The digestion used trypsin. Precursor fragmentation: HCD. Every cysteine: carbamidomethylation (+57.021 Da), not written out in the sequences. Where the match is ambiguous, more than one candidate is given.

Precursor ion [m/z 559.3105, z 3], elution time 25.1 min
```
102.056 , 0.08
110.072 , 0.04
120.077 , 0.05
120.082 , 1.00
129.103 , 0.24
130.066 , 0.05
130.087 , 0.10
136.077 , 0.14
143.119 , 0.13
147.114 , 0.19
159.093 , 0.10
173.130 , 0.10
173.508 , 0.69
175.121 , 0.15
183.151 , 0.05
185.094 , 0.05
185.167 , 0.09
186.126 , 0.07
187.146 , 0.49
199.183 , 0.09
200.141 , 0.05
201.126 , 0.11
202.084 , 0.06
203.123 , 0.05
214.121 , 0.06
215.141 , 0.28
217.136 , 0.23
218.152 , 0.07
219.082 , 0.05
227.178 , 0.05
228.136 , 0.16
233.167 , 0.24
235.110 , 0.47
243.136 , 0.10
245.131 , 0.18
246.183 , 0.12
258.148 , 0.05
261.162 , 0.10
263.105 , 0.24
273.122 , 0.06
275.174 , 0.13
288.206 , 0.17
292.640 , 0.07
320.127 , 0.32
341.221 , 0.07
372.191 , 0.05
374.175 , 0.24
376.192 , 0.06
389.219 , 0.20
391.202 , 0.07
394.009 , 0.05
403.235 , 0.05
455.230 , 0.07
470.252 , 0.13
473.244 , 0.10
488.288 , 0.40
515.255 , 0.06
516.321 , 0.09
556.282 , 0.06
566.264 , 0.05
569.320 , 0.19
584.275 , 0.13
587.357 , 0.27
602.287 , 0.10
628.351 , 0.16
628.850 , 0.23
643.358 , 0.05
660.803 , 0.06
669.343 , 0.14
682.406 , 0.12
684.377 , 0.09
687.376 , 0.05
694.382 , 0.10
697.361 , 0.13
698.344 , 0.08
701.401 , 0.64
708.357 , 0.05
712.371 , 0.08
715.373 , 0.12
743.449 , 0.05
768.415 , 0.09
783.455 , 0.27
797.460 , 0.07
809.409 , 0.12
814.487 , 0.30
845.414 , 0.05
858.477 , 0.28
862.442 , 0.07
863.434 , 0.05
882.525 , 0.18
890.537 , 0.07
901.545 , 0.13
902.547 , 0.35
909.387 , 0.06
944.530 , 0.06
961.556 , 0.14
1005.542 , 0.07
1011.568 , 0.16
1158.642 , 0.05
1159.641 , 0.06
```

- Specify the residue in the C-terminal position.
  The residue is lysine (K).

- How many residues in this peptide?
  16 residues.

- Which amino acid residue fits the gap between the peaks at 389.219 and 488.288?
  Peak-to-peak difference 99.069; matches valine (V), residue mass 99.068.

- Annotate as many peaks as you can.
  147.114 = y1 +K | 218.152 = y2 +A | 275.174 = y3 +G | 389.219 = y4 +N | 488.288 = y5 +V | 587.357 = y6 +V | 701.401 = y7 +N | 814.487 = y8 +L | 961.556 = y9 +F | 243.136 = b2 +LE | 515.255 = b5 +SNA | 602.287 = b6 +S | 715.373 = b7 +L | 862.442 = b8 +F | 129.103 = y1-H2O | 130.087 = y1-NH3 | 200.141 = y2-H2O | 201.126 = y2-NH3 | 258.148 = y3-NH3 | 372.191 = y4-NH3 | 684.377 = y7-NH3 | 797.460 = y8-NH3 | 944.530 = y9-NH3 | 584.275 = b6-H2O | 697.361 = b7-H2O | 698.344 = b7-NH3 | 845.414 = b8-NH3 | 215.141 = a2 | 687.376 = a7 | 273.122 = internal-SNA | 102.056 = imm(E) | 120.082 = imm(F)

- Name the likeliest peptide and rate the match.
  LESNASLFLNVVNGAK
Confidence in the match: 99%

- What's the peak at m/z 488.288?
  m/z 488.288 corresponds to y5, i.e. the last 5 residues (VNGAK), charge 1+.

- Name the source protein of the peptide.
  Pentafunctional AROM polypeptide (ARO1, P08566), residues 205 to 220.

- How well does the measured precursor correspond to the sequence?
  The m/z calculates to 559.3053, so the error is +9.3 ppm.